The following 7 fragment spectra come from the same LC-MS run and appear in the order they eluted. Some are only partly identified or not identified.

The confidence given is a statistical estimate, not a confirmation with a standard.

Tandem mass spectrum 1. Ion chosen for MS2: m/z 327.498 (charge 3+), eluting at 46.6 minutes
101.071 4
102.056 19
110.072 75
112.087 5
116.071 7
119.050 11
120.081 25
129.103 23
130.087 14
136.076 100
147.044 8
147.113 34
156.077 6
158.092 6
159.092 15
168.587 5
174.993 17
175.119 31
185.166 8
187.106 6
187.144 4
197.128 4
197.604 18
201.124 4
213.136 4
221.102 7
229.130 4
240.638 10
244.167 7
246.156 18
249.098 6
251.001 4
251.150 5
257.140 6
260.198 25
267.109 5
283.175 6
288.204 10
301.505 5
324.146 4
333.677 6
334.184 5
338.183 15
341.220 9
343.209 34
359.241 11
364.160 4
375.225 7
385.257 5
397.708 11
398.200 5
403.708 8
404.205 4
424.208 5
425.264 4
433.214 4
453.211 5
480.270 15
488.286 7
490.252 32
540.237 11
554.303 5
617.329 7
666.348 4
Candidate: PEHEEIAR, probability 85%; other, probability 15%
Bond coverage: 5 of 7
Termini: one end was not made by the enzyme
Order taken from the database: P1-H3
Explained peaks: 175.119 [y1] | 246.156 [y2] | 359.241 [y3] | 488.286 [y4] | 617.329 [y5] | 364.160 [b3] | 158.092 [y1-NH3] | 229.130 [y2-NH3] | 433.214 [y7-H2O^2+] | 102.056 [imm E] | 110.072 [imm H] | 112.087 [imm R-NH3]

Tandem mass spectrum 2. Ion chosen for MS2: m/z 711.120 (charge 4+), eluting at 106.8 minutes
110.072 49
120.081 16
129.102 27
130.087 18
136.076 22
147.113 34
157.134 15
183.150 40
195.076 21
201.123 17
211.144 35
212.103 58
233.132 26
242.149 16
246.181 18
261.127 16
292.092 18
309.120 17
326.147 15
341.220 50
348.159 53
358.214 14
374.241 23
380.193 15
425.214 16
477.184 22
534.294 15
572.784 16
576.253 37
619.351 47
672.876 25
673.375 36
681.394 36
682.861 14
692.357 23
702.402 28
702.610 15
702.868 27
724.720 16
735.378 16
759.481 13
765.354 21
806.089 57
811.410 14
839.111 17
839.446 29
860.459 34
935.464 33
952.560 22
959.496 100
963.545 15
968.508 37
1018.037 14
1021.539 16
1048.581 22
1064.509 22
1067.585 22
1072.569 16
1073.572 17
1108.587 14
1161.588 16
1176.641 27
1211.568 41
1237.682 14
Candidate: NPNVPFHVGAAGHTPVHGIQEPGVSPPK selected as M+1, probability 90%
Bond coverage: 12 of 27
Order taken from the database: N1-P2, P5-F6, G9-G12, H13-P15, V16-H17, G18-E21, P22-S25
Explained peaks: 147.113 [y1] | 341.220 [y3] | 681.394 [y7] | 1108.587 [y11] | 672.876 [y13^2+] | 968.508 [y20^2+] | 1018.037 [y21^2+] | 724.720 [y22^3+] | 806.089 [y24^3+] | 839.111 [y25^3+] | 212.103 [b2] | 326.147 [b3] | 425.214 [b4] | 1161.588 [b12] | 129.102 [y1-H2O] | 130.087 [y1-NH3] | 860.459 [y17-NH3^2+] | 959.496 [y20-H2O^2+] | 195.076 [b2-NH3] | 309.120 [b3-NH3] | 572.784 [b12-NH3^2+] | 242.149 [internal IQ] | 692.357 [internal PNVPFH] | 110.072 [imm H] | 120.081 [imm F] | 673.375 [y13^2+ isotope] | 839.446 [y25^3+ isotope]

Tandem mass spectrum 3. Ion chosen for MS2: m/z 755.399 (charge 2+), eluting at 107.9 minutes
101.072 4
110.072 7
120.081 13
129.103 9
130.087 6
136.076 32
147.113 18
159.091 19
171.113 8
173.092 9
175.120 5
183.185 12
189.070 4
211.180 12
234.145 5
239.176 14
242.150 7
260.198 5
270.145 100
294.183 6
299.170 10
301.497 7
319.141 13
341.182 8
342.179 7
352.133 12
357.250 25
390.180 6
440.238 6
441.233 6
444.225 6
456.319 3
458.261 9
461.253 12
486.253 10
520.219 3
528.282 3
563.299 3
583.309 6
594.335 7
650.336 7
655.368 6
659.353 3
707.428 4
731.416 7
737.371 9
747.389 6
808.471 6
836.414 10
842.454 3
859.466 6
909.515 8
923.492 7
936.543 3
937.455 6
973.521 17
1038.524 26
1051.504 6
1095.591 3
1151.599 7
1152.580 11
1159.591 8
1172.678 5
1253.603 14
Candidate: IGSTIDDTISK(+57.02)FR, probability 40%; other, probability 60%
Explained peaks: 175.120 [y1] | 594.335 [y4] | 707.428 [y5] | 808.471 [y6] | 923.492 [y7] | 1038.524 [y8] | 1151.599 [y9] | 171.113 [b2] | 341.182 [b4-H2O] | 120.081 [imm F]

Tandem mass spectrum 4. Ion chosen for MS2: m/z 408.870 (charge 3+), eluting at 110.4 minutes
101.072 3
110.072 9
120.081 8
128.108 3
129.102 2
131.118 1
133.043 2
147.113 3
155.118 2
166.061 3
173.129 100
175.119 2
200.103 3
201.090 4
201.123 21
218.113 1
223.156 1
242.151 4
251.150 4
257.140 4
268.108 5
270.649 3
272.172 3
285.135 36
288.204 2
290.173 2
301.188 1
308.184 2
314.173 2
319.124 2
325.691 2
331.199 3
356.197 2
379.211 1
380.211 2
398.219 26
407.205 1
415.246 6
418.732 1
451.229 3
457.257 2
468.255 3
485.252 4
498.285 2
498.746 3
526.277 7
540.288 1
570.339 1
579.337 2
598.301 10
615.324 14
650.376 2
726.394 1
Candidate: DLC(+57.02)WAH(+57.02)LPR, probability 40%; other, probability 60%
Explained peaks: 175.119 [y1] | 272.172 [y2] | 579.337 [y4] | 290.173 [y4^2+] | 650.376 [y5] | 325.691 [y5^2+] | 418.732 [y6^2+] | 498.746 [y7^2+] | 201.123 [a2] | 110.072 [imm H] | 133.043 [imm C(cam)]

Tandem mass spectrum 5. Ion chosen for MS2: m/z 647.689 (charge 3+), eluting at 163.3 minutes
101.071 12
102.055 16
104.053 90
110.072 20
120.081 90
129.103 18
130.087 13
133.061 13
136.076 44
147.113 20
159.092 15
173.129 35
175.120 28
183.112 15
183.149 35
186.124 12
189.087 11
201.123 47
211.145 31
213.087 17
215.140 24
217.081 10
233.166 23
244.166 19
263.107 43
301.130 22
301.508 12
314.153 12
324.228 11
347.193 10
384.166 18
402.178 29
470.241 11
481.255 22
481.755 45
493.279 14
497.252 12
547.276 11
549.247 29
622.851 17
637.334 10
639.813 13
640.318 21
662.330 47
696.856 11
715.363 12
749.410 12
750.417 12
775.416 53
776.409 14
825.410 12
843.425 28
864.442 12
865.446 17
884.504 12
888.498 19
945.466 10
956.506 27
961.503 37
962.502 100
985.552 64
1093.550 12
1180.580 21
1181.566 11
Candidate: EAK(+57.02)LTDQLPLIIVC(+57.02)DR, probability 55%; (+57.02)-EAKLTDQLPLIIVC(+57.02)DR, probability 10%; E(+57.02)AKLTDQLPLIIVC(+57.02)DR, probability 5%; other, probability 30%
Explained peaks (top candidate): 175.120 [y1] | 549.247 [y4] | 662.330 [y5] | 775.416 [y6] | 888.498 [y7] | 985.552 [y8] | 493.279 [y8^2+] | 715.363 [b6] | 843.425 [b7] | 956.506 [b8] | 217.081 [y3-NH3^2+] | 825.410 [b7-H2O] | 470.241 [b8-NH3^2+] | 102.055 [a1] | 324.228 [internal LPL] | 101.071 [imm Q]

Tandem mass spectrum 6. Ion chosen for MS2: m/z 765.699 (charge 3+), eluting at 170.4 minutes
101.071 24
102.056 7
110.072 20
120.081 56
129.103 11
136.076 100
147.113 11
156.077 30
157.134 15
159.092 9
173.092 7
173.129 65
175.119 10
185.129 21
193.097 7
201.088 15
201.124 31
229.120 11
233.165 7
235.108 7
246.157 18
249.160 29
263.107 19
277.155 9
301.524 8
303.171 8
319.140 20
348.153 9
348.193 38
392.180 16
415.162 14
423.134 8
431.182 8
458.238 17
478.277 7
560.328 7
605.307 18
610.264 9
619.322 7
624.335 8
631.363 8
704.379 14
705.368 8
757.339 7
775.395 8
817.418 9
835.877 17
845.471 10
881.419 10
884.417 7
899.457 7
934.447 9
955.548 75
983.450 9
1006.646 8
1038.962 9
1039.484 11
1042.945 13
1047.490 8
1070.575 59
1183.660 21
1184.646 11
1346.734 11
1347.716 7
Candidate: AEFITFTYNTNDTAVFPDAR selected as M+2, probability 85%; other, probability 15%
Bond coverage: 7 of 19
Order taken from the database: A1-E2, I4-A14, P17-D18
Explained peaks: 175.119 [y1] | 246.157 [y2] | 458.238 [y4] | 605.307 [y5] | 704.379 [y6] | 201.088 [b2] | 348.153 [b3] | 173.092 [a2] | 102.056 [imm E] | 120.081 [imm F] | 136.076 [imm Y]

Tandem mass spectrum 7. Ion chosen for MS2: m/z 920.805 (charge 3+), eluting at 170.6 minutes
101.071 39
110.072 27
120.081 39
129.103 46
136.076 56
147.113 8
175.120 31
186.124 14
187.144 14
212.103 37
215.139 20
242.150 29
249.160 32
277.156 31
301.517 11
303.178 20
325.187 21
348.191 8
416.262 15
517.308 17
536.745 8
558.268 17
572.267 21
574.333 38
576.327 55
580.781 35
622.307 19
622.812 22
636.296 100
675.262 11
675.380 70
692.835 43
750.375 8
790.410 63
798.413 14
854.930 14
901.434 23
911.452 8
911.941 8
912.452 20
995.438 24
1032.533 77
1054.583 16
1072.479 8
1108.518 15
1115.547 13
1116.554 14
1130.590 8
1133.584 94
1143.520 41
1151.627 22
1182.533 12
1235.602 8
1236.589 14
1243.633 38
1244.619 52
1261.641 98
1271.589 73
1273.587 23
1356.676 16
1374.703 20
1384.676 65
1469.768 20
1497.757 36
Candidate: YLAALHENC(+57.02)AQLIQTIEDTGTIQR selected as M+2, probability 99%
Bond coverage: 18 of 23
Order taken from the database: Y1-L2, A4-E7, I16-E17
Explained peaks: 175.120 [y1] | 303.178 [y2] | 416.262 [y3] | 517.308 [y4] | 574.333 [y5] | 675.380 [y6] | 790.410 [y7] | 1032.533 [y9] | 1133.584 [y10] | 1261.641 [y11] | 1374.703 [y12] | 277.156 [b2] | 348.191 [b3] | 798.413 [b7] | 912.452 [b8] | 1072.479 [b9] | 536.745 [b9^2+] | 1143.520 [b10] | 572.267 [b10^2+] | 1271.589 [b11] | 636.296 [b11^2+] | 1384.676 [b12] | 692.835 [b12^2+] | 1497.757 [b13] | 901.434 [y8-H2O] | 1116.554 [y10-NH3] | 1243.633 [y11-H2O] | 1244.619 [y11-NH3] | 622.307 [y11-H2O^2+] | 622.812 [y11-NH3^2+] | 854.930 [b15-H2O^2+] | 249.160 [a2] | 1356.676 [a12] | 1469.768 [a13] | 187.144 [internal TI-CO] | 215.139 [internal TI] | 242.150 [internal QL] | 101.071 [imm Q] | 110.072 [imm H] | 136.076 [imm Y]

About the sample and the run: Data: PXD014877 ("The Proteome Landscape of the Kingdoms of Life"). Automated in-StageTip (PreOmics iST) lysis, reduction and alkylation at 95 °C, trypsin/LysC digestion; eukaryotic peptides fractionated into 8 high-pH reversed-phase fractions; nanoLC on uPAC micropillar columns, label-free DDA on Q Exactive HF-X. The sample: organism: Gallus gallus; fraction: high-pH fraction 7. Digestion of the proteins employed trypsin. Spectra were acquired by HCD fragmentation.